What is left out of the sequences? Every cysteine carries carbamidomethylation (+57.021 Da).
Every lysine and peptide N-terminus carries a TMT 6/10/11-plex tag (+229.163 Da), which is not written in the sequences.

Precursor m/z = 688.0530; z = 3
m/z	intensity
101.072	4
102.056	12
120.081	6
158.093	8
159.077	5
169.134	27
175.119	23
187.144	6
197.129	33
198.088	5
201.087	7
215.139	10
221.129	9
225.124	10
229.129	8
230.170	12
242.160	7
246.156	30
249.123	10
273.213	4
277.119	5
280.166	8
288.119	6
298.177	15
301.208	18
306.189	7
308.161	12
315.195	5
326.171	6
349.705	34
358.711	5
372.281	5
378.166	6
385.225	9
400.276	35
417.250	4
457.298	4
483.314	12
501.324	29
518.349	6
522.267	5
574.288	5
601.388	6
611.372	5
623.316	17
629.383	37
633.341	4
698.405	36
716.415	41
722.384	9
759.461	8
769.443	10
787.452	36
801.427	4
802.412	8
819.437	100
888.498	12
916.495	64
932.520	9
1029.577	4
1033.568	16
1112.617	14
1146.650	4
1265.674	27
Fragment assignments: y7 = 819.437, b7 = 916.495, b5 = 716.415, b4 = 629.383, b5-H2O = 698.405, b6 = 787.452, b2 = 400.276, internal PV = 197.129, y2 = 246.156, b3 = 501.324, internal PV-CO = 169.134, y1 = 175.119, b1 = 301.208, y5 = 623.316, y9 = 1033.568, internal PVT = 298.177, b9-H2O = 1112.617, a7 = 888.498, intact tag = 230.170, b3-H2O = 483.314, imm. E = 102.056, b6-H2O = 769.443, internal TF = 249.123, internal IT = 215.139, y8 = 932.520, internal TF-CO = 221.129, y6 = 722.384, y7-NH3 = 802.412, y2-NH3 = 229.129, a6 = 759.461, internal PVT-H2O = 280.166, y1-NH3 = 158.093, internal AE = 201.087, internal TFE = 378.166, imm. F = 120.081, internal IT-CO = 187.144, a4 = 601.388, internal SAE = 288.119, internal SA = 159.077, a2 = 372.281, b4-H2O = 611.372, y4 = 522.267, internal PVTFE = 574.288, internal FE = 277.119, b8 = 1029.577, a1 = 273.213, imm. Q = 101.072, y7-H2O = 801.427, y10 = 1146.650
Top hit: AVTQSAEITIPVTFEAR
Confidence: 99%
PTMs: only the fixed ones
Theoretical neutral mass: 2061.1309 Da
Precursor mass error: +3.0 ppm
Share of listed intensity explained: 85%
Backbone bonds with an ion: 15 of 16
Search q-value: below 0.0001
Organism: Mus musculus

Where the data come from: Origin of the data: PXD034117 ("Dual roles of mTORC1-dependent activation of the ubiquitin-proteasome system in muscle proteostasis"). The sample was sourced from Mus musculus. Conditions of this sample: material: skeletal muscle. Proteolysis was carried out with trypsin. Spectra were acquired on Q Exactive HF.